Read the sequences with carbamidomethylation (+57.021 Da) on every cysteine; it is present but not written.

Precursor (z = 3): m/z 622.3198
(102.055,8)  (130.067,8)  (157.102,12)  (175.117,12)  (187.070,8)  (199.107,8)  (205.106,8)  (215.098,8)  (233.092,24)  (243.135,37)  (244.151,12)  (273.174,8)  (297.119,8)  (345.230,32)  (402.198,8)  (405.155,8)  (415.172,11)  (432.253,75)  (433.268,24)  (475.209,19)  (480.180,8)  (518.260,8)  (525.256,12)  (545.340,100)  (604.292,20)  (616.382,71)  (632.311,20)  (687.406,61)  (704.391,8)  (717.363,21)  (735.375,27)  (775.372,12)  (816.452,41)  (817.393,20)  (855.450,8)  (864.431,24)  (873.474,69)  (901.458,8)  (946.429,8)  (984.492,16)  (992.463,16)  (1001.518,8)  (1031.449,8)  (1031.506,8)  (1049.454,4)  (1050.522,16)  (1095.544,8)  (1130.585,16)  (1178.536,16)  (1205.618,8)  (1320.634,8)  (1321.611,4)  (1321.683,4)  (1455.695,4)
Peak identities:
m/z 175.117: y1 +R
m/z 345.230: y3 +VA
m/z 432.253: y4 +S
m/z 545.340: y5 +L
m/z 273.174: y5^2+
m/z 616.382: y6 +A
m/z 687.406: y7 +A
m/z 816.452: y8 +E
m/z 873.474: y9 +G
m/z 1001.518: y10 +Q
m/z 1130.585: y11 +E
m/z 233.092: b2 +TM
m/z 735.375: b6
m/z 864.431: b7 +E
m/z 992.463: b8 +Q
m/z 1178.536: b10 +GE
m/z 1320.634: b12 +AA
m/z 984.492: y10-NH3
m/z 604.292: b5-H2O
m/z 717.363: b6-H2O
m/z 1031.506: b9-H2O
m/z 187.070: int(GE)
m/z 243.135: int(LE)
m/z 518.260: int(FLEQ)
m/z 102.055: immonium E
Sequence: TMLEFLEQGEAALSVAR
Conf.: firm, 99%
Competing matches: none
Modifications: none
Precursor error: -1.3 ppm
Matched intensity: 71%
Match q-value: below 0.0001
Precursor neutral mass: 1863.938 Da
Residues whose order the peaks leave open: T1-M2, L3-L6, V15-A16

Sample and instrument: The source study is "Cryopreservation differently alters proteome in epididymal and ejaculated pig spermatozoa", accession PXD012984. The material is from Sus scrofa domesticus. Sample details: material: spermatozoa. The digesting enzyme was trypsin. Note that the instrument was TripleTOF 5600.